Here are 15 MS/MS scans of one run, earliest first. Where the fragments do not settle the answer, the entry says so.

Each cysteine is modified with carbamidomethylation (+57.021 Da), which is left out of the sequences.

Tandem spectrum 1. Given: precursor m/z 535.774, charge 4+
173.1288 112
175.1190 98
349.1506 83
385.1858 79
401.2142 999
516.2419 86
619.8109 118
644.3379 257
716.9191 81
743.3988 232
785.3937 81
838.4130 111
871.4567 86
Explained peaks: 175.1190 (y1), 401.2142 (y3), 516.2419 (y4), 644.3379 (y5), 743.3988 (y6), 871.4567 (y7), 619.8109 (y10^2), 349.1506 (GYQ internal)
Rank 1: AASKESGATVFGYQVKDPER
Match confidence: 0.90

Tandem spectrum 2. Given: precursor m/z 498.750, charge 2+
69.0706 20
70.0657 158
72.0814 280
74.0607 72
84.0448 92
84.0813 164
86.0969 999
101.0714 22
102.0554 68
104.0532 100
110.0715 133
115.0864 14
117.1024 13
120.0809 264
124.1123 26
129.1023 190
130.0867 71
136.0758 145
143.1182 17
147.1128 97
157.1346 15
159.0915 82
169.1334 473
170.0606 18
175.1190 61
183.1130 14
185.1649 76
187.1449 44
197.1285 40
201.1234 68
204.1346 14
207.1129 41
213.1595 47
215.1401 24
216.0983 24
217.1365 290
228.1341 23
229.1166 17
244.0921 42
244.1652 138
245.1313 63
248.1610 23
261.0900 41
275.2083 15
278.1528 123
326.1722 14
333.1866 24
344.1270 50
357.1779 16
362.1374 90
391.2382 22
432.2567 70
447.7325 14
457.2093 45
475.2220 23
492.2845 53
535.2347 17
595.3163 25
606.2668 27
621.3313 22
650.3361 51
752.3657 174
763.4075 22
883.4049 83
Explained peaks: 147.1128 (y1), 278.1528 (y2), 391.2382 (y3), 492.2845 (y4), 621.3313 (y5), 752.3657 (y6), 883.4049 (y7), 245.1313 (b2), 606.2668 (b5), 129.1023 (y1-H2O), 130.0867 (y1-NH3), 217.1365 (a2), 344.1270 (MET-H2O internal), 362.1374 (MET internal), 475.2220 (METI internal), 74.0607 (Imm-T), 84.0448 (Imm-E-H2O), 84.0813 (Imm-K-NH3), 86.0969 (Imm-L/I), 102.0554 (Imm-E), 104.0532 (Imm-M)
Rank 1: LMMETIMK
Match confidence: 0.99

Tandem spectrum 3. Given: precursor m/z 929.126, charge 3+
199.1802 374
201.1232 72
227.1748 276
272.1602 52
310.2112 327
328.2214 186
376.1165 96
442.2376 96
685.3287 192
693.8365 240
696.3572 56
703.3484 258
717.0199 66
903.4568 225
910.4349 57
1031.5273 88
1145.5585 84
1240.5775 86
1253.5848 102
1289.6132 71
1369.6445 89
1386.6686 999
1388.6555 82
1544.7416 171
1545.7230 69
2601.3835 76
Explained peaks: 442.2376 (y4), 703.3484 (y6), 903.4568 (y8), 1031.5273 (y10), 1145.5585 (y11), 1289.6132 (y13), 1386.6686 (y14), 693.8365 (y14^2), 1544.7416 (y16), 227.1748 (b2), 328.2214 (b3), 685.3287 (y6-H2O), 1369.6445 (y14-NH3), 310.2112 (b3-H2O), 199.1802 (a2), 201.1232 (TV internal), 272.1602 (TVA internal)
Rank 1: LLTVAGNSANNWGTPGSNGATVNFTGHK
Match confidence: 0.90

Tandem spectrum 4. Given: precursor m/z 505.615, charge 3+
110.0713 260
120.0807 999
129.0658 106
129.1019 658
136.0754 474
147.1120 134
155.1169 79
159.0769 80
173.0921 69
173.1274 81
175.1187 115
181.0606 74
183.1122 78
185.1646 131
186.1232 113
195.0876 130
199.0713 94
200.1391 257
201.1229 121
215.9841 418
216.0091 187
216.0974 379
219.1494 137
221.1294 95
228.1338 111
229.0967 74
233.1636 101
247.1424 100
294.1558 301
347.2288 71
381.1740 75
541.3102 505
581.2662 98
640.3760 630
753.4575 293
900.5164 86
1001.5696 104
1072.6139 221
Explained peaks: 147.1120 (y1), 347.2288 (y3), 541.3102 (y5), 640.3760 (y6), 753.4575 (y7), 900.5164 (y8), 1001.5696 (y9), 1072.6139 (y10), 216.0974 (b2), 129.1019 (y1-H2O), 199.0713 (b2-NH3), 173.0921 (AT internal), 173.1274 (VT-CO internal), 183.1122 (VT-H2O internal), 195.0876 (GH internal), 200.1391 (NI-CO internal), 201.1229 (VT internal), 228.1338 (NI internal), 294.1558 (VGH internal), 110.0713 (Imm-H), 120.0807 (Imm-F)
Rank 1: TNNIATFIVGHVTK
Match confidence: 0.99

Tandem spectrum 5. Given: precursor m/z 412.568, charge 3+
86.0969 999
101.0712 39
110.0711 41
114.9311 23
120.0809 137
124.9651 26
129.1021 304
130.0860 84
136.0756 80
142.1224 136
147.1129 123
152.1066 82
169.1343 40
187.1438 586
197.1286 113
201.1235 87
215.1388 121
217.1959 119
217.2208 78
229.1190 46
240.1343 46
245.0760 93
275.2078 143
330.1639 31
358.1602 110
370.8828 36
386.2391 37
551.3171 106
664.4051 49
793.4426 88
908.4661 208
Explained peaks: 147.1129 (y1), 275.2078 (y2), 551.3171 (y4), 664.4051 (y5), 793.4426 (y6), 908.4661 (y7), 215.1388 (b2), 129.1021 (y1-H2O), 130.0860 (y1-NH3), 386.2391 (y3-H2O), 197.1286 (b2-H2O), 187.1438 (a2), 201.1235 (LD-CO internal), 229.1190 (LD internal), 245.0760 (DE internal), 330.1639 (TLD internal), 358.1602 (LDE internal), 86.0969 (Imm-L/I), 120.0809 (Imm-F)
Rank 1: LTLDELFEKK
Match confidence: 0.99

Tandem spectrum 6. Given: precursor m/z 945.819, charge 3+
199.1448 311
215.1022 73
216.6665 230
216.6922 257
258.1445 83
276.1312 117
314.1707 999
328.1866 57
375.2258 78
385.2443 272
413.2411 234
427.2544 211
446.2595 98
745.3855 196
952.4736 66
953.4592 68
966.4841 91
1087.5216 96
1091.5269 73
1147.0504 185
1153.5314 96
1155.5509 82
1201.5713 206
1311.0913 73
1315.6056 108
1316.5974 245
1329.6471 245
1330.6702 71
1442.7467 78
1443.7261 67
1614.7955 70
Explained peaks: 375.2258 (y3), 446.2595 (y4), 745.3855 (y7), 1087.5216 (y10), 1201.5713 (y11), 1442.7467 (y13), 966.4841 (y18^2), 1091.5269 (y20^2), 1155.5509 (y21^2), 199.1448 (b2), 314.1707 (b3), 413.2411 (b4), 258.1445 (y2-H2O), 1147.0504 (y21-NH3^2), 385.2443 (a4), 215.1022 (VD internal), 328.1866 (DVI internal), 427.2544 (VDVI internal)
Rank 1: VVDVIQSYSDSSIIKNNLDNNAAVEK
Match confidence: 0.90

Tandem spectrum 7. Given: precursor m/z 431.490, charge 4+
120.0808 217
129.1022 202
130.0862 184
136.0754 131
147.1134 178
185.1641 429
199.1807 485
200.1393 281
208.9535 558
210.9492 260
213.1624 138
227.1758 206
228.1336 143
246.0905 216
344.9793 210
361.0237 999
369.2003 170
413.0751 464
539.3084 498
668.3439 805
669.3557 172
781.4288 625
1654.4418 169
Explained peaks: 369.2003 (y3), 539.3084 (y5), 668.3439 (y6), 781.4288 (y7)
Rank 1: VVGQSIMNIIEGIHGR
Match confidence: 0.90

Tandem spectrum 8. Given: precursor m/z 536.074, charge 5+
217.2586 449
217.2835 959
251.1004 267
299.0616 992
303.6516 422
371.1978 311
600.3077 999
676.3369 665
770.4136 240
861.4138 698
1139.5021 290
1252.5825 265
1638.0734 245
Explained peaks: 371.1978 (y3), 676.3369 (y6), 861.4138 (y8), 1139.5021 (y10), 1252.5825 (y11), 600.3077 (b5), 770.4136 (b7)
Rank 1: VRETNLGNAVADALLDYGQTGFSHK
Match confidence: 0.90

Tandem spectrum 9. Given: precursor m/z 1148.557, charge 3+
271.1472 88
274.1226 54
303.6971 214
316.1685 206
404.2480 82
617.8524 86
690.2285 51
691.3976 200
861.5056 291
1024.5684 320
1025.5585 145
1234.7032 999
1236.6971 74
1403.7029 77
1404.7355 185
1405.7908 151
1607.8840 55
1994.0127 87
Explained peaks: 404.2480 (y3), 691.3976 (y6), 861.5056 (y8), 1024.5684 (y9), 1234.7032 (y11), 617.8524 (y11^2), 1994.0127 (y19), 316.1685 (b3), 274.1226 (AMA internal)
Rank 1: IAMAFDTDDNEQVGQTTSDGIPIYGISSIKEK
Match confidence: 0.60

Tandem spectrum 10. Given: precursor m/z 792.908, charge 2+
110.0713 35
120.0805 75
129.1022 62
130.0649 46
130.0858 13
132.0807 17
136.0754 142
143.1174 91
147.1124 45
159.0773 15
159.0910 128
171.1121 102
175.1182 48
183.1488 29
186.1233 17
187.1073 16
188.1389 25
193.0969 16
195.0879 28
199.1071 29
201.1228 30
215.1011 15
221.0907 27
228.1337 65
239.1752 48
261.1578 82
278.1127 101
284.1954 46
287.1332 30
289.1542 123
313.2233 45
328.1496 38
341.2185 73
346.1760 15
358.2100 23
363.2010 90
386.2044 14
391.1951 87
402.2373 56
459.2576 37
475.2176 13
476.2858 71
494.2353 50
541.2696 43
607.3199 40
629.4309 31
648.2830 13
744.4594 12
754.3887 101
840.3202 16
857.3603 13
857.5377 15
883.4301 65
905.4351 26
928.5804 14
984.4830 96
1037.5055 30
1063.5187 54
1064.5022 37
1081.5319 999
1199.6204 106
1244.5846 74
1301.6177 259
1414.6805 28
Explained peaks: 175.1182 (y1), 494.2353 (y4), 607.3199 (y5), 754.3887 (y6), 883.4301 (y7), 984.4830 (y8), 1081.5319 (y9), 541.2696 (y9^2), 1244.5846 (y10), 1301.6177 (y11), 171.1121 (b2), 284.1954 (b3), 341.2185 (b4), 1063.5187 (y9-H2O), 1064.5022 (y9-NH3), 143.1174 (a2), 313.2233 (a4), 193.0969 (GY-CO internal), 199.1071 (PT internal), 201.1228 (LS internal), 221.0907 (GY internal), 261.1578 (FL internal), 328.1496 (PTE internal), 475.2176 (PTEF internal), 120.0805 (Imm-F), 136.0754 (Imm-Y)
Rank 1: GLIGYPTEFLSMTR
Match confidence: 0.99

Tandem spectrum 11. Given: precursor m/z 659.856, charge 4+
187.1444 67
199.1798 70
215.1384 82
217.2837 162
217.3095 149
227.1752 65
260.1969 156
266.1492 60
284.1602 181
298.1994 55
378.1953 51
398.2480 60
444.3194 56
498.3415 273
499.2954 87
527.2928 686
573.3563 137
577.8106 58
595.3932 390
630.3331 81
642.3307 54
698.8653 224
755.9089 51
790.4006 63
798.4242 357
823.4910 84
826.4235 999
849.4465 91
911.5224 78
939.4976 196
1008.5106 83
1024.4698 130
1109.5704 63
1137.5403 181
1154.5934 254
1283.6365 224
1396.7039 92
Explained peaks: 260.1969 (y2), 187.1444 (y3^2), 444.3194 (y4), 573.3563 (y5), 823.4910 (y7), 1154.5934 (y10), 577.8106 (y10^2), 1283.6365 (y11), 642.3307 (y11^2), 1396.7039 (y12), 698.8653 (y12^2), 849.4465 (y15^2), 398.2480 (b3), 527.2928 (b4), 378.1953 (b6^2), 826.4235 (b7), 939.4976 (b8), 1008.5106 (b9-H2O), 1109.5704 (b10-H2O), 499.2954 (a4), 798.4242 (a7), 199.1798 (LL-CO internal), 215.1384 (TL internal), 227.1752 (LL internal)
Rank 1: RIQEMPAISTLLESEDHIEALLK
Match confidence: 0.99

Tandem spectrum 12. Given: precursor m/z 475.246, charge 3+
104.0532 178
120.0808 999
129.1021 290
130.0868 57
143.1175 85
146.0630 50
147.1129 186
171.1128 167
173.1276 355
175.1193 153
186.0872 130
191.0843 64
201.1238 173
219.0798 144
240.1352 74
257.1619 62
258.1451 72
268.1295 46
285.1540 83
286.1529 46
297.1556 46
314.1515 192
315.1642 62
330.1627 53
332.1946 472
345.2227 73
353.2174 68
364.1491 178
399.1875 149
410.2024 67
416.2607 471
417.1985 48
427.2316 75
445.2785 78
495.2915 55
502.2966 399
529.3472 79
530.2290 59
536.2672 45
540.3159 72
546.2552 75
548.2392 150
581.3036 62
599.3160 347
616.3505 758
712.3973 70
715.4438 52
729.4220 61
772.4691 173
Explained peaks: 147.1129 (y1), 332.1946 (y3), 445.2785 (y4), 502.2966 (y5), 616.3505 (y6), 729.4220 (y7), 219.0798 (b2), 548.2392 (b5), 129.1021 (y1-H2O), 130.0868 (y1-NH3), 257.1619 (y2-H2O), 258.1451 (y2-NH3), 315.1642 (y3-NH3), 599.3160 (y6-NH3), 712.3973 (y7-NH3), 314.1515 (b3-H2O), 530.2290 (b5-H2O), 191.0843 (a2), 143.1175 (GL-CO internal), 171.1128 (GL internal), 173.1276 (SI-CO internal), 186.0872 (GQ internal), 201.1238 (SI internal), 285.1540 (LNG internal), 364.1491 (TDF internal), 417.1985 (SITD internal), 104.0532 (Imm-M), 120.0808 (Imm-F)
Rank 1: MSITDFLNGLGQK
Match confidence: 0.99

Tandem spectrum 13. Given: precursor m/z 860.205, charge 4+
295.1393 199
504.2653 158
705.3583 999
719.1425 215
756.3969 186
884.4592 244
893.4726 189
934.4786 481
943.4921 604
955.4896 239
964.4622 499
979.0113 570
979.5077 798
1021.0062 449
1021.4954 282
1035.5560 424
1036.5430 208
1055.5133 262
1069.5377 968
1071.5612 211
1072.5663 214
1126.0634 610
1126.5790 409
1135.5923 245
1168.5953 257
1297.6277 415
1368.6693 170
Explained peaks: 705.3583 (y7), 943.4921 (y17^2), 979.0113 (y18^2), 1035.5560 (y19^2), 1135.5923 (y21^2), 756.3969 (b7), 884.4592 (b9), 955.4896 (b10), 1069.5377 (b12), 1168.5953 (b13), 1297.6277 (b14), 1368.6693 (b15), 934.4786 (y9-NH3), 1126.5790 (y21-H2O^2), 979.5077 (y18^2+i)
Rank 1: SFTGHLLGAAGGVEAIATIEAIRNHFVPMTAGTK
Match confidence: 0.90

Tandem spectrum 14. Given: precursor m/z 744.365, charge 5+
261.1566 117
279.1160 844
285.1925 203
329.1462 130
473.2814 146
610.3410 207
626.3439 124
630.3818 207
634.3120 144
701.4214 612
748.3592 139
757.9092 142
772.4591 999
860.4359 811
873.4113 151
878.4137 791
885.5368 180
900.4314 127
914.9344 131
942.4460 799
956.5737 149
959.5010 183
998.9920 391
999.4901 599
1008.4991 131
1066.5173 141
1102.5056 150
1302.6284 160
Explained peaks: 630.3818 (y5), 701.4214 (y6), 772.4591 (y7), 885.5368 (y8), 956.5737 (y9), 279.1160 (b2), 900.4314 (b16^2), 1008.4991 (y21-NH3^2), 942.4460 (b17-NH3^2), 998.9920 (b19-H2O^2), 329.1462 (AEQ internal), 999.4901 (b19-H2O^2+i)
Rank 1: FMLPNAEYLIHQPMGGTGGGTQQSDMAIAAEQLLK
Match confidence: 0.60

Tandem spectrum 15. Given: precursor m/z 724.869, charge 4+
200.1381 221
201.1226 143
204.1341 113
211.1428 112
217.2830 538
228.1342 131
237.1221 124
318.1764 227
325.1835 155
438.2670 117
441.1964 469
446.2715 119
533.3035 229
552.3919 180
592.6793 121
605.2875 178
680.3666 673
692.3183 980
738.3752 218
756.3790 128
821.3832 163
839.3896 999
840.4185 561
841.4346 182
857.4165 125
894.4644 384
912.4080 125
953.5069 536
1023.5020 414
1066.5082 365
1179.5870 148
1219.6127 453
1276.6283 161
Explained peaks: 204.1341 (y2), 318.1764 (y3), 605.2875 (y6), 692.3183 (y7), 839.3896 (y8), 1066.5082 (y10), 1179.5870 (y11), 1276.6283 (y12), 756.3790 (b7), 821.3832 (y8-H2O), 738.3752 (b7-H2O), 840.4185 (b8-NH3), 200.1381 (IN-CO internal), 201.1226 (VT internal), 211.1428 (PI internal), 228.1342 (IN internal), 325.1835 (PIN internal), 438.2670 (PINL internal)
Rank 1: ENKGDLVTVAETYISPINLFSGTENGK
Match confidence: 0.90

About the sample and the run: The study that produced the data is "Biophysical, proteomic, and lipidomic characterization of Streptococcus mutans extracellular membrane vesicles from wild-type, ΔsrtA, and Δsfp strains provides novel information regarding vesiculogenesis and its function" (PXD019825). The sample is from Streptococcus mutans serotype C. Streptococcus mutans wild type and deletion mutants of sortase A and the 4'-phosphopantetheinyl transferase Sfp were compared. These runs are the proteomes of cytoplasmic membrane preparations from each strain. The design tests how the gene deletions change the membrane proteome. enzyme=trypsin. Acquisition was done on Q Exactive HF.